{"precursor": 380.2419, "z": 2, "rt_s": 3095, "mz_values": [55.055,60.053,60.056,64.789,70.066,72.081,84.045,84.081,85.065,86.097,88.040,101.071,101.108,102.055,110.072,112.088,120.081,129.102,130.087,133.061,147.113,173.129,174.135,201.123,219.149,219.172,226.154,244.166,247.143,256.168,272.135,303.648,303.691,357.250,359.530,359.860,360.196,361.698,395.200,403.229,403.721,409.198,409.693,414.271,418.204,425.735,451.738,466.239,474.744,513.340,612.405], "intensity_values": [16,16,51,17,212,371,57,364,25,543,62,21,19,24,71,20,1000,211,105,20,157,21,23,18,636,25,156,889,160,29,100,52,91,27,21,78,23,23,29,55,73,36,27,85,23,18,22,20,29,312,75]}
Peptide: FVVGLPK (confidence 99%)
Precursor error: +0.2 ppm | Protein match: Putative pre-16S rRNA nuclease (SMU_2078c, Q8DRX8) | Protein positions: 57-63 | Taxon: Streptococcus mutans | Measured neutral mass: 758.469 Da | Residues whose order the peaks leave open: none
Peaks accounted for:
- 147.113: y1
- 244.166: y2
- 357.250: y3
- 414.271: y4
- 513.340: y5
- 612.405: y6
- 247.143: b2
- 403.229: b4
- 129.102: y1-H2O
- 130.087: y1-NH3
- 226.154: y2-H2O
- 219.149: a2
- 70.066: P immonium
- 72.081: V immonium
- 84.081: K-NH3 immonium
- 86.097: L/I immonium
- 101.108: K immonium
- 120.081: F immonium

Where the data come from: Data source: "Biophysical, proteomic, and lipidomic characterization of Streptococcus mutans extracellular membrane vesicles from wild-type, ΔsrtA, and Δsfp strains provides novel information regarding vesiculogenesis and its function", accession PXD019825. Organism of origin: Streptococcus mutans serotype C. Sample details: material: cytoplasmic membrane; medium: Terleckyj defined medium; genotype: wild type. For digestion, trypsin was used. Which instrument? Q Exactive HF.